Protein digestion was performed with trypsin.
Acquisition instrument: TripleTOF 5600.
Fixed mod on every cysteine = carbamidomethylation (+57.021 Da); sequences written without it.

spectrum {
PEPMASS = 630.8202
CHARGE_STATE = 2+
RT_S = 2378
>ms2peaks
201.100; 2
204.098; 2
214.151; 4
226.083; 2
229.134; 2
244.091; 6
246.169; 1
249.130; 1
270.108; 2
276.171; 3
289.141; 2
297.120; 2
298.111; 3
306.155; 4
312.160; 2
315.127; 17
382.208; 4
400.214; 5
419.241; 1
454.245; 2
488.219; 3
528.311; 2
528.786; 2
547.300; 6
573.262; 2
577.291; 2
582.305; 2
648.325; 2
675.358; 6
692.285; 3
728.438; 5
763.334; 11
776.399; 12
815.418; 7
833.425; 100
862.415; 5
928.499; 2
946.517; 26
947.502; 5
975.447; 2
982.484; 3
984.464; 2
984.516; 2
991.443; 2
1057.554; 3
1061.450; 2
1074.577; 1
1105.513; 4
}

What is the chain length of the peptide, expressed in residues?
A total of 11 residues.

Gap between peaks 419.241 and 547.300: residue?
A difference of 128.059 is observed; it matches glutamine (Q), residue mass 128.059.

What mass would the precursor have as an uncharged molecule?
1259.626 Da, the result of (m/z minus 1.00728) times 2.

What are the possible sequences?
1. ADQIGTQQLMR (prob. 0.99)

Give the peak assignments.
306.155 = y2; 419.241 = y3; 547.300 = y4; 675.358 = y5; 776.399 = y6; 833.425 = y7; 946.517 = y8; 1074.577 = y9; 315.127 = b3; 815.418 = y7-H2O; 928.499 = y8-H2O; 1057.554 = y9-NH3; 528.786 = y9-H2O^2+; 297.120 = b3-H2O; 244.091 = int DQ; 400.214 = int QIGT

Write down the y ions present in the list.
y2, y3, y4, y5, y6, y7, y8 and y9.

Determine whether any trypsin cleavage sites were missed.
None present.

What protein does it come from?
EH domain-containing protein 1 (A0A8C7USJ5), residues 231 to 241; number of other genes with the same peptide: 2.

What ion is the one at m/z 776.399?
The peak at m/z 776.399 is y6: the last 6 residues (TQQLMR), charge 1+.